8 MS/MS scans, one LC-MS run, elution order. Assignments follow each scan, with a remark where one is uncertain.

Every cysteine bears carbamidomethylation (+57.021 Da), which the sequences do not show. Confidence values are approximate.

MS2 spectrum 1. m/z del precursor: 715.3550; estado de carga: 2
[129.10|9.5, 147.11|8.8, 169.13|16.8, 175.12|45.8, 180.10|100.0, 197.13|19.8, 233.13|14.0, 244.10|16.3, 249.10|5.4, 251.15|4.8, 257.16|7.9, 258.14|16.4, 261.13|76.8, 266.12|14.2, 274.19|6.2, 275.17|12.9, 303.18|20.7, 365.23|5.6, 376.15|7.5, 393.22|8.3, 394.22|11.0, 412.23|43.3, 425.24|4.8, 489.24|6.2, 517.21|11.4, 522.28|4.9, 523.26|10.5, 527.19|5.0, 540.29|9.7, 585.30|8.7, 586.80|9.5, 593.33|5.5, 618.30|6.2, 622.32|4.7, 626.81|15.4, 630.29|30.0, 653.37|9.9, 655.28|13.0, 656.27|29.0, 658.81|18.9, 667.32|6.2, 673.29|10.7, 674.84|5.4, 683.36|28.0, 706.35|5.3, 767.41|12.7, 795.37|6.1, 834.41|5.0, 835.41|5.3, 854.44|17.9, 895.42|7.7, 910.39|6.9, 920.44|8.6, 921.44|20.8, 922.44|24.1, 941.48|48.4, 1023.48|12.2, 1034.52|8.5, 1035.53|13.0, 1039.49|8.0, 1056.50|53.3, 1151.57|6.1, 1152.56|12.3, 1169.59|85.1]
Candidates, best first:
1. IM(+15.99)LDSSNLQHQK (99%)
Calculated mass: 1428.7031 Da | Explained intensity: 54% | Source protein: Exosome complex exonuclease RRP44 (DIS3, Q9Y2L1) | Location: 911-922
Marked peaks:
[129.10|9.5 y1-H2O, 147.11|8.8 y1, 169.13|16.8 ?, 175.12|45.8 ?, 180.10|100.0 ?, 197.13|19.8 b2-CH4SO, 233.13|14.0 a2, 244.10|16.3 ?, 249.10|5.4 ?, 251.15|4.8 ?, 257.16|7.9 y2-H2O, 258.14|16.4 y2-NH3, 261.13|76.8 b2, 266.12|14.2 internal QH, 274.19|6.2 ?, 275.17|12.9 y2, 303.18|20.7 ?, 365.23|5.6 ?, 376.15|7.5 internal M(+15.99)LD, 393.22|8.3 ?, 394.22|11.0 ?, 412.23|43.3 y3, 425.24|4.8 b4-CH4SO, 489.24|6.2 b4, 517.21|11.4 ?, 522.28|4.9 y4-H2O, 523.26|10.5 y4-NH3, 527.19|5.0 ?, 540.29|9.7 y4, 585.30|8.7 y10++, 586.80|9.5 ?, 593.33|5.5 ?, 618.30|6.2 ?, 622.32|4.7 ?, 626.81|15.4 y11-CH4SO++, 630.29|30.0 ?, 653.37|9.9 y5, 655.28|13.0 ?, 656.27|29.0 ?, 658.81|18.9 y11++, 667.32|6.2 ?, 673.29|10.7 ?, 674.84|5.4 ?, 683.36|28.0 parent-CH4SO++, 706.35|5.3 parent-H2O++, 767.41|12.7 y6, 795.37|6.1 ?, 834.41|5.0 ?, 835.41|5.3 ?, 854.44|17.9 y7, 895.42|7.7 ?, 910.39|6.9 ?, 920.44|8.6 ?, 921.44|20.8 ?, 922.44|24.1 ?, 941.48|48.4 y8, 1023.48|12.2 ?, 1034.52|8.5 ?, 1035.53|13.0 ?, 1039.49|8.0 ?, 1056.50|53.3 y9, 1151.57|6.1 y10-H2O, 1152.56|12.3 y10-NH3, 1169.59|85.1 y10]

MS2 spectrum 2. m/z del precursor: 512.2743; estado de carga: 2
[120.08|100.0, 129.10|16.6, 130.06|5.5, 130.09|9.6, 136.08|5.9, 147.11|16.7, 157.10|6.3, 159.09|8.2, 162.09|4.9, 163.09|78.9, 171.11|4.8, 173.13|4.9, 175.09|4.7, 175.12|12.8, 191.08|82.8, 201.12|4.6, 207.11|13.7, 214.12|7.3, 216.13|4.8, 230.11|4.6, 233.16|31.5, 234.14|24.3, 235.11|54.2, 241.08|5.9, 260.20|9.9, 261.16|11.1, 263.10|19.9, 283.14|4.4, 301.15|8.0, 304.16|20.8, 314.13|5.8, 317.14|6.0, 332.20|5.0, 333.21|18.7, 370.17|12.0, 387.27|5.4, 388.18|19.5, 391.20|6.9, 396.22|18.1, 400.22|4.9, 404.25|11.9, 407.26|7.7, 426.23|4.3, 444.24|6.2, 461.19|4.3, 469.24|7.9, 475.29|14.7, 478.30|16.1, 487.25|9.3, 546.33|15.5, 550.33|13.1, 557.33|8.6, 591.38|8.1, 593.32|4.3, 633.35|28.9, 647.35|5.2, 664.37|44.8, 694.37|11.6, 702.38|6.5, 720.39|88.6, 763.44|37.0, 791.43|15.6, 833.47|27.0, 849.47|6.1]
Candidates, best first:
1. (+43.01)-FLSSAAAVSK (99%)
Calculated mass: 1022.5397 Da | Explained intensity: 56% | Source protein: Multifunctional protein CAD (CAD, P27708) | Location: 1110-1119
Marked peaks:
[120.08|100.0 imm F, 129.10|16.6 y1-H2O, 130.06|5.5 ?, 130.09|9.6 y1-NH3, 136.08|5.9 ?, 147.11|16.7 y1, 157.10|6.3 ?, 159.09|8.2 ?, 162.09|4.9 ?, 163.09|78.9 a1, 171.11|4.8 internal AV, 173.13|4.9 internal LS-CO, 175.09|4.7 ?, 175.12|12.8 ?, 191.08|82.8 b1, 201.12|4.6 internal LS, 207.11|13.7 ?, 214.12|7.3 internal AAA, 216.13|4.8 y2-H2O, 230.11|4.6 internal SAA, 233.16|31.5 ?, 234.14|24.3 y2, 235.11|54.2 ?, 241.08|5.9 ?, 260.20|9.9 ?, 261.16|11.1 ?, 263.10|19.9 ?, 283.14|4.4 ?, 301.15|8.0 internal SAAA, 304.16|20.8 b2, 314.13|5.8 ?, 317.14|6.0 internal SSAA, 332.20|5.0 ?, 333.21|18.7 y3, 370.17|12.0 ?, 387.27|5.4 ?, 388.18|19.5 ?, 391.20|6.9 b3, 396.22|18.1 ?, 400.22|4.9 ?, 404.25|11.9 y4, 407.26|7.7 ?, 426.23|4.3 ?, 444.24|6.2 ?, 461.19|4.3 ?, 469.24|7.9 ?, 475.29|14.7 y5, 478.30|16.1 ?, 487.25|9.3 ?, 546.33|15.5 y6, 550.33|13.1 ?, 557.33|8.6 ?, 591.38|8.1 ?, 593.32|4.3 ?, 633.35|28.9 y7, 647.35|5.2 ?, 664.37|44.8 ?, 694.37|11.6 ?, 702.38|6.5 y8-H2O, 720.39|88.6 y8, 763.44|37.0 ?, 791.43|15.6 ?, 833.47|27.0 y9, 849.47|6.1 ?]

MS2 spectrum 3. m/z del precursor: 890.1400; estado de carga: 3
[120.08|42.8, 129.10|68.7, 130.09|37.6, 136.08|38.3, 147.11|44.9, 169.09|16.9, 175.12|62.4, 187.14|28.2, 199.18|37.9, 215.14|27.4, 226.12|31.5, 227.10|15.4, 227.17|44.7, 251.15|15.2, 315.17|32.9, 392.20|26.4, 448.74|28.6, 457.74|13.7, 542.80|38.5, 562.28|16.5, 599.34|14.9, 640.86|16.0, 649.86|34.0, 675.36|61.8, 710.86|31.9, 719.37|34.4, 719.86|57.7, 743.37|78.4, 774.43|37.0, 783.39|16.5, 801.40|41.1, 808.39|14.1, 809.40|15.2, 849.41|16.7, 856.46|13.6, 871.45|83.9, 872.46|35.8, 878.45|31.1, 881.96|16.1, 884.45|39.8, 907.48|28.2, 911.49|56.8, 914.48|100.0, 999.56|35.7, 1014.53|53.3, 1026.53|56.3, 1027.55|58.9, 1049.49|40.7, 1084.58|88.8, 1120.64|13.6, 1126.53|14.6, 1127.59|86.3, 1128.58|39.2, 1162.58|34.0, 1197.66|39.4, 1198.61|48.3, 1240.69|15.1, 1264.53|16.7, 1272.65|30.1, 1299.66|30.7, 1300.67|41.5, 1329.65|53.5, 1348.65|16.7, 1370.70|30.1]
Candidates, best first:
1. RQFPNASLIGLTATATN(+0.98)HVLTDAQK (95%)
Calculated mass: 2667.3980 Da | Explained intensity: 57% | Source protein: ATP-dependent DNA helicase Q1 (RECQL, P46063) | Location: 243-267
Marked peaks:
[120.08|42.8 imm F, 129.10|68.7 y1-H2O, 130.09|37.6 y1-NH3, 136.08|38.3 ?, 147.11|44.9 y1, 169.09|16.9 ?, 175.12|62.4 ?, 187.14|28.2 internal LT-CO, 199.18|37.9 internal LI-CO, 215.14|27.4 internal LT, 226.12|31.5 ?, 227.10|15.4 ?, 227.17|44.7 internal LI, 251.15|15.2 ?, 315.17|32.9 ?, 392.20|26.4 b7-H2O++, 448.74|28.6 b8-H2O++, 457.74|13.7 b8++, 542.80|38.5 b10++, 562.28|16.5 y5, 599.34|14.9 b11++, 640.86|16.0 b12-H2O++, 649.86|34.0 b12++, 675.36|61.8 y6, 710.86|31.9 ?, 719.37|34.4 ?, 719.86|57.7 ?, 743.37|78.4 ?, 774.43|37.0 y7, 783.39|16.5 b7-H2O, 801.40|41.1 b7, 808.39|14.1 ?, 809.40|15.2 ?, 849.41|16.7 ?, 856.46|13.6 ?, 871.45|83.9 ?, 872.46|35.8 ?, 878.45|31.1 ?, 881.96|16.1 ?, 884.45|39.8 parent-NH3+++, 907.48|28.2 ?, 911.49|56.8 y8, 914.48|100.0 b8, 999.56|35.7 ?, 1014.53|53.3 ?, 1026.53|56.3 y9, 1027.55|58.9 b9, 1049.49|40.7 ?, 1084.58|88.8 b10, 1120.64|13.6 ?, 1126.53|14.6 ?, 1127.59|86.3 y10, 1128.58|39.2 ?, 1162.58|34.0 ?, 1197.66|39.4 b11, 1198.61|48.3 y11, 1240.69|15.1 ?, 1264.53|16.7 ?, 1272.65|30.1 ?, 1299.66|30.7 y12, 1300.67|41.5 y12 isotope, 1329.65|53.5 ?, 1348.65|16.7 ?, 1370.70|30.1 y13]

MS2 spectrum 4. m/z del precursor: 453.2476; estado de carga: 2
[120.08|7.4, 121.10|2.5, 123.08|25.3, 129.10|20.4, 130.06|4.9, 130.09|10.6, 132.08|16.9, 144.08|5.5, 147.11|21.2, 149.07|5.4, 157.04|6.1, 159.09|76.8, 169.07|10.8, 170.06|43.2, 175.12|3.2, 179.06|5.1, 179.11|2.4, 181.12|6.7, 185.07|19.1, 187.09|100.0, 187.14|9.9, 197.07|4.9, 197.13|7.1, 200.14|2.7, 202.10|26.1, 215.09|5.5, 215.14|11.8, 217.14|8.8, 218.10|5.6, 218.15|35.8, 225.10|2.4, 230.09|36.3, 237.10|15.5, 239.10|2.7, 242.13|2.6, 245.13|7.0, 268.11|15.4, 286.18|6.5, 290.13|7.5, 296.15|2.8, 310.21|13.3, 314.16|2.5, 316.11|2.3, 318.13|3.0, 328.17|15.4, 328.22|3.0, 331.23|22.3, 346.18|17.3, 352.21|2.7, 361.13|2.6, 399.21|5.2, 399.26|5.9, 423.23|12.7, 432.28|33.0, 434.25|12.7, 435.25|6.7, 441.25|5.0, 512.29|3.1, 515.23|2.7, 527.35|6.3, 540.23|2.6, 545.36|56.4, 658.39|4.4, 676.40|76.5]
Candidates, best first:
1. (+43.01)-WMLTLAK (99%)
Calculated mass: 904.4841 Da | Explained intensity: 58% | Source protein: 2',3'-cyclic-nucleotide 3'-phosphodiesterase (CNP, P09543) | Location: 380-386
Marked peaks:
[120.08|7.4 ?, 121.10|2.5 ?, 123.08|25.3 ?, 129.10|20.4 y1-H2O, 130.06|4.9 ?, 130.09|10.6 y1-NH3, 132.08|16.9 ?, 144.08|5.5 ?, 147.11|21.2 y1, 149.07|5.4 ?, 157.04|6.1 ?, 159.09|76.8 imm W, 169.07|10.8 ?, 170.06|43.2 ?, 175.12|3.2 ?, 179.06|5.1 ?, 179.11|2.4 ?, 181.12|6.7 ?, 185.07|19.1 ?, 187.09|100.0 ?, 187.14|9.9 internal LT-CO, 197.07|4.9 ?, 197.13|7.1 internal LT-H2O, 200.14|2.7 y2-H2O, 202.10|26.1 a1, 215.09|5.5 ?, 215.14|11.8 internal LT, 217.14|8.8 internal ML-CO, 218.10|5.6 ?, 218.15|35.8 y2, 225.10|2.4 ?, 230.09|36.3 b1, 237.10|15.5 ?, 239.10|2.7 ?, 242.13|2.6 ?, 245.13|7.0 internal ML, 268.11|15.4 ?, 286.18|6.5 internal TLA, 290.13|7.5 ?, 296.15|2.8 ?, 310.21|13.3 internal LTL-H2O, 314.16|2.5 ?, 316.11|2.3 ?, 318.13|3.0 ?, 328.17|15.4 internal MLT-H2O, 328.22|3.0 internal LTL, 331.23|22.3 y3, 346.18|17.3 internal MLT, 352.21|2.7 ?, 361.13|2.6 b2, 399.21|5.2 ?, 399.26|5.9 internal LTLA, 423.23|12.7 ?, 432.28|33.0 y4, 434.25|12.7 ?, 435.25|6.7 ?, 441.25|5.0 ?, 512.29|3.1 ?, 515.23|2.7 ?, 527.35|6.3 y5-H2O, 540.23|2.6 ?, 545.36|56.4 y5, 658.39|4.4 y6-H2O, 676.40|76.5 y6]

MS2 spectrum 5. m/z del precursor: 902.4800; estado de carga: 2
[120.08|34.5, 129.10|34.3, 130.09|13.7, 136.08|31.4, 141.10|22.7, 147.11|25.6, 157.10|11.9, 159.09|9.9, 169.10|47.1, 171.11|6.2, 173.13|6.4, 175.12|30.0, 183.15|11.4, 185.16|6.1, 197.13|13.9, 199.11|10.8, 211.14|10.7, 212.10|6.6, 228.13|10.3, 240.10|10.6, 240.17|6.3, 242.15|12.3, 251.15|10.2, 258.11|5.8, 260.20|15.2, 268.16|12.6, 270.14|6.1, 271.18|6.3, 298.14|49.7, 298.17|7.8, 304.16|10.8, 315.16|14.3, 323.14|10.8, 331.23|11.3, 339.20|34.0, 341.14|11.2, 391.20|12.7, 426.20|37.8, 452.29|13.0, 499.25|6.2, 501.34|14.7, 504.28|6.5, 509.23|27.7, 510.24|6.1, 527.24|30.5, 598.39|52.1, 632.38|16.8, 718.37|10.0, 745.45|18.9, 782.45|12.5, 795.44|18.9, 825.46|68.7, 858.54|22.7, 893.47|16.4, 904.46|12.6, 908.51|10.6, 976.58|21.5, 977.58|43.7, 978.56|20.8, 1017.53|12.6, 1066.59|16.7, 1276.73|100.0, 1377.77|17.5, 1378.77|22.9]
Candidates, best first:
1. PAEQTPLSALYMGALIK isolated at M+1 (90%)
Calculated mass: 1801.9648 Da | Explained intensity: 52% | Source protein: Retinal dehydrogenase 2 (ALDH1A2, O94788) | Location: 211-227
Marked peaks:
[120.08|34.5 ?, 129.10|34.3 y1-H2O, 130.09|13.7 y1-NH3, 136.08|31.4 imm Y, 141.10|22.7 a2, 147.11|25.6 y1, 157.10|11.9 ?, 159.09|9.9 ?, 169.10|47.1 b2, 171.11|6.2 internal TP-CO, 173.13|6.4 ?, 175.12|30.0 ?, 183.15|11.4 internal PL-CO, 185.16|6.1 ?, 197.13|13.9 ?, 199.11|10.8 internal TP, 211.14|10.7 internal PL, 212.10|6.6 ?, 228.13|10.3 ?, 240.10|10.6 internal EQ-H2O, 240.17|6.3 ?, 242.15|12.3 internal GAL, 251.15|10.2 ?, 258.11|5.8 internal EQ, 260.20|15.2 y2, 268.16|12.6 ?, 270.14|6.1 a3, 271.18|6.3 ?, 298.14|49.7 b3, 298.17|7.8 internal PLS, 304.16|10.8 ?, 315.16|14.3 ?, 323.14|10.8 ?, 331.23|11.3 ?, 339.20|34.0 ?, 341.14|11.2 ?, 391.20|12.7 ?, 426.20|37.8 b4, 452.29|13.0 ?, 499.25|6.2 a5, 501.34|14.7 y5, 504.28|6.5 ?, 509.23|27.7 b5-H2O, 510.24|6.1 ?, 527.24|30.5 b5, 598.39|52.1 ?, 632.38|16.8 y6, 718.37|10.0 ?, 745.45|18.9 ?, 782.45|12.5 ?, 795.44|18.9 y7, 825.46|68.7 ?, 858.54|22.7 ?, 893.47|16.4 parent-NH3++, 904.46|12.6 ?, 908.51|10.6 ?, 976.58|21.5 ?, 977.58|43.7 ?, 978.56|20.8 ?, 1017.53|12.6 ?, 1066.59|16.7 y10, 1276.73|100.0 y12, 1377.77|17.5 y13, 1378.77|22.9 y13 isotope]

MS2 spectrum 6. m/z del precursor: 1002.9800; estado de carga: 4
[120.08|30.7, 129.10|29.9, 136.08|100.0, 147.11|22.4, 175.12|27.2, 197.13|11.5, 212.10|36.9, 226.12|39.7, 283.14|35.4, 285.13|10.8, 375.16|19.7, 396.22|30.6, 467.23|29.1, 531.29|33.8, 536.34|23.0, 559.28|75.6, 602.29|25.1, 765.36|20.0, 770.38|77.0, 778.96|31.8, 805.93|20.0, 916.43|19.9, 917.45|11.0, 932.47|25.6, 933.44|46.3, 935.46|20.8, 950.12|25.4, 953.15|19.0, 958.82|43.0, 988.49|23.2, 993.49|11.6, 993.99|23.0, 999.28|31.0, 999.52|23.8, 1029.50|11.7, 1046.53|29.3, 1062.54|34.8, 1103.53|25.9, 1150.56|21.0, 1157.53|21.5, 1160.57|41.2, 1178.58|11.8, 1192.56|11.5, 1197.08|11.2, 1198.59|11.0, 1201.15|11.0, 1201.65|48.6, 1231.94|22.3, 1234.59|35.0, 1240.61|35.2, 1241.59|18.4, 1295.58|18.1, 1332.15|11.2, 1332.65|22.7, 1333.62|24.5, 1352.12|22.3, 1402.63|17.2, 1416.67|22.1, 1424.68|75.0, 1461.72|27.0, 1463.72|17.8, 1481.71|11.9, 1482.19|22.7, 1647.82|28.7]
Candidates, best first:
1. PQGLYPNYLNPSSGQWGQ(+0.98)HHVSVGGLGDSFYEYLLK (30%)
2. PQGLYPNYLNPSSGQWGQHHVSVGGLGDSFYEYLLK isolated at M+1 (25%)
3. PQGLYPNYLNPSSGQ(+0.98)WGQHHVSVGGLGDSFYEYLLK (20%)
4. PQGLYPNYLN(+0.98)PSSGQWGQHHVSVGGLGDSFYEYLLK (15%)
Source protein: Mannosyl-oligosaccharide 1,2-alpha-mannosidase IA (MAN1A1, P33908) | Location: 386-421
Marked peaks for the first candidate:
[120.08|30.7 imm F, 129.10|29.9 y1-H2O, 136.08|100.0 imm Y, 147.11|22.4 y1, 175.12|27.2 ?, 197.13|11.5 ?, 212.10|36.9 internal PN, 226.12|39.7 b2, 283.14|35.4 b3, 285.13|10.8 ?, 375.16|19.7 internal YPN, 396.22|30.6 b4, 467.23|29.1 ?, 531.29|33.8 a5, 536.34|23.0 y4, 559.28|75.6 b5, 602.29|25.1 internal PNYLN, 765.36|20.0 ?, 770.38|77.0 b7, 778.96|31.8 ?, 805.93|20.0 ?, 916.43|19.9 ?, 917.45|11.0 ?, 932.47|25.6 ?, 933.44|46.3 b8, 935.46|20.8 ?, 950.12|25.4 ?, 953.15|19.0 ?, 958.82|43.0 ?, 988.49|23.2 ?, 993.49|11.6 ?, 993.99|23.0 ?, 999.28|31.0 ?, 999.52|23.8 ?, 1029.50|11.7 b9-NH3, 1046.53|29.3 b9, 1062.54|34.8 y8, 1103.53|25.9 ?, 1150.56|21.0 ?, 1157.53|21.5 ?, 1160.57|41.2 b10, 1178.58|11.8 ?, 1192.56|11.5 ?, 1197.08|11.2 y21++, 1198.59|11.0 ?, 1201.15|11.0 ?, 1201.65|48.6 ?, 1231.94|22.3 ?, 1234.59|35.0 y10, 1240.61|35.2 b11-NH3, 1241.59|18.4 ?, 1295.58|18.1 ?, 1332.15|11.2 ?, 1332.65|22.7 ?, 1333.62|24.5 ?, 1352.12|22.3 ?, 1402.63|17.2 ?, 1416.67|22.1 b27++, 1424.68|75.0 ?, 1461.72|27.0 y13, 1463.72|17.8 ?, 1481.71|11.9 ?, 1482.19|22.7 y27++, 1647.82|28.7 y15]

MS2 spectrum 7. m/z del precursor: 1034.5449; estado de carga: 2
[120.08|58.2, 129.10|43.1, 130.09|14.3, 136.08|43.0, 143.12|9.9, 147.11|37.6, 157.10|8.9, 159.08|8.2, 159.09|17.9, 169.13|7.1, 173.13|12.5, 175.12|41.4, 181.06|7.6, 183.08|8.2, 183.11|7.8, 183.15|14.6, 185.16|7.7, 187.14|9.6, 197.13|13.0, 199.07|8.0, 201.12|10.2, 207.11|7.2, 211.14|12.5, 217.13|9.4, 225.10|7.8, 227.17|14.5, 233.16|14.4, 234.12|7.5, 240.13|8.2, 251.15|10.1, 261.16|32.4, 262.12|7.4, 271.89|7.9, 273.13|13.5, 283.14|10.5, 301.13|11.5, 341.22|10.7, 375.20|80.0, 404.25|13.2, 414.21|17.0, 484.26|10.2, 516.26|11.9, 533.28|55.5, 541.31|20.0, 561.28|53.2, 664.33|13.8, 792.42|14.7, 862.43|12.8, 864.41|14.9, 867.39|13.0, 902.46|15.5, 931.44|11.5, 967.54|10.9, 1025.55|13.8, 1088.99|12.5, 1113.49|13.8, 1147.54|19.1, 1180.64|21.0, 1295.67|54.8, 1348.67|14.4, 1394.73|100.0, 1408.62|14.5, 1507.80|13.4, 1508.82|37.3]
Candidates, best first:
1. LFNWIVDNVNQALHSAVK (99%)
Calculated mass: 2067.0902 Da | Explained intensity: 58% | Source protein: Unconventional myosin-Va (MYO5A, Q9Y4I1) | Location: 411-428
Marked peaks:
[120.08|58.2 imm F, 129.10|43.1 y1-H2O, 130.09|14.3 y1-NH3, 136.08|43.0 ?, 143.12|9.9 ?, 147.11|37.6 y1, 157.10|8.9 ?, 159.08|8.2 internal SA, 159.09|17.9 imm W, 169.13|7.1 ?, 173.13|12.5 ?, 175.12|41.4 ?, 181.06|7.6 ?, 183.08|8.2 ?, 183.11|7.8 ?, 183.15|14.6 ?, 185.16|7.7 ?, 187.14|9.6 ?, 197.13|13.0 ?, 199.07|8.0 ?, 201.12|10.2 ?, 207.11|7.2 ?, 211.14|12.5 ?, 217.13|9.4 ?, 225.10|7.8 internal HS, 227.17|14.5 ?, 233.16|14.4 a2, 234.12|7.5 internal FN-CO, 240.13|8.2 ?, 251.15|10.1 internal LH, 261.16|32.4 b2, 262.12|7.4 internal FN, 271.89|7.9 ?, 273.13|13.5 internal NW-CO, 283.14|10.5 ?, 301.13|11.5 internal NW, 341.22|10.7 ?, 375.20|80.0 b3, 404.25|13.2 y4, 414.21|17.0 internal NWI, 484.26|10.2 ?, 516.26|11.9 ?, 533.28|55.5 a4, 541.31|20.0 y5, 561.28|53.2 b4, 664.33|13.8 ?, 792.42|14.7 ?, 862.43|12.8 ?, 864.41|14.9 ?, 867.39|13.0 ?, 902.46|15.5 ?, 931.44|11.5 ?, 967.54|10.9 ?, 1025.55|13.8 parent-H2O++, 1088.99|12.5 ?, 1113.49|13.8 ?, 1147.54|19.1 ?, 1180.64|21.0 y11, 1295.67|54.8 y12, 1348.67|14.4 ?, 1394.73|100.0 y13, 1408.62|14.5 ?, 1507.80|13.4 y14, 1508.82|37.3 ?]

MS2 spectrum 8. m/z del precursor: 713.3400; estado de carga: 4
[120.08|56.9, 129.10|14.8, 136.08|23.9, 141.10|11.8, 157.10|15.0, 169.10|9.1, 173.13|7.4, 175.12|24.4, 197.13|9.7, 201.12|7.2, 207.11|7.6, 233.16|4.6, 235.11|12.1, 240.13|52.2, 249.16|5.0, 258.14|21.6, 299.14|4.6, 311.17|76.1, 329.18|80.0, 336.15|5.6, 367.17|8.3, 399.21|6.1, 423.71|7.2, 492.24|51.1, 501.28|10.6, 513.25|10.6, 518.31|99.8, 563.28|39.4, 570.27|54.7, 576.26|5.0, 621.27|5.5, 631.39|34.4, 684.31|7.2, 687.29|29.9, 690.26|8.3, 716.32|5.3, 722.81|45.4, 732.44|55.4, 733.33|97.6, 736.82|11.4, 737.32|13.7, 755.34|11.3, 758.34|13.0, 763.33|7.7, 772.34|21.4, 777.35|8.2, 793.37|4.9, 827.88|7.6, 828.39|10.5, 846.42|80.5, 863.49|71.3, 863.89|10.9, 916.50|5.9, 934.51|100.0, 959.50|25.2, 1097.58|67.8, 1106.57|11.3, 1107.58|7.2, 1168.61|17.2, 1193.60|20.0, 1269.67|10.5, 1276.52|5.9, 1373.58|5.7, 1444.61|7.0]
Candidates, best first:
1. APSNTFHPQDFSDVISFILYGNSHR isolated at M+1 (70%)
2. APSNTFHPQ(+0.98)DFSDVISFILYGNSHR (10%)
3. APSN(+0.98)TFHPQDFSDVISFILYGNSHR (10%)
Source protein: Serine/threonine-protein kinase SMG1 (SMG1, Q96Q15) | Location: 852-876
Marked peaks for the first candidate:
[120.08|56.9 imm F, 129.10|14.8 ?, 136.08|23.9 imm Y, 141.10|11.8 a2, 157.10|15.0 ?, 169.10|9.1 b2, 173.13|7.4 ?, 175.12|24.4 y1, 197.13|9.7 ?, 201.12|7.2 ?, 207.11|7.6 ?, 233.16|4.6 ?, 235.11|12.1 ?, 240.13|52.2 ?, 249.16|5.0 ?, 258.14|21.6 ?, 299.14|4.6 internal PSN, 311.17|76.1 ?, 329.18|80.0 ?, 336.15|5.6 ?, 367.17|8.3 y6++, 399.21|6.1 y3, 423.71|7.2 y7++, 492.24|51.1 ?, 501.28|10.6 ?, 513.25|10.6 y4, 518.31|99.8 ?, 563.28|39.4 ?, 570.27|54.7 y5, 576.26|5.0 ?, 621.27|5.5 ?, 631.39|34.4 ?, 684.31|7.2 internal PSNTFH, 687.29|29.9 ?, 690.26|8.3 ?, 716.32|5.3 ?, 722.81|45.4 b13++, 732.44|55.4 ?, 733.33|97.6 y6, 736.82|11.4 ?, 737.32|13.7 ?, 755.34|11.3 b7, 758.34|13.0 ?, 763.33|7.7 b14-H2O++, 772.34|21.4 b14++, 777.35|8.2 ?, 793.37|4.9 ?, 827.88|7.6 ?, 828.39|10.5 ?, 846.42|80.5 y7, 863.49|71.3 ?, 863.89|10.9 b16-NH3++, 916.50|5.9 ?, 934.51|100.0 ?, 959.50|25.2 y8, 1097.58|67.8 ?, 1106.57|11.3 y9, 1107.58|7.2 ?, 1168.61|17.2 ?, 1193.60|20.0 y10, 1269.67|10.5 ?, 1276.52|5.9 ?, 1373.58|5.7 ?, 1444.61|7.0 b13]

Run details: Organism(s): Homo sapiens. Sample conditions: run type: fraction series; strain: HEK293; material: cells; dose: 1 mg peptide; fraction: 04. Proteins were subjected to digestion with trypsin. The spectra were recorded with HCD fragmentation.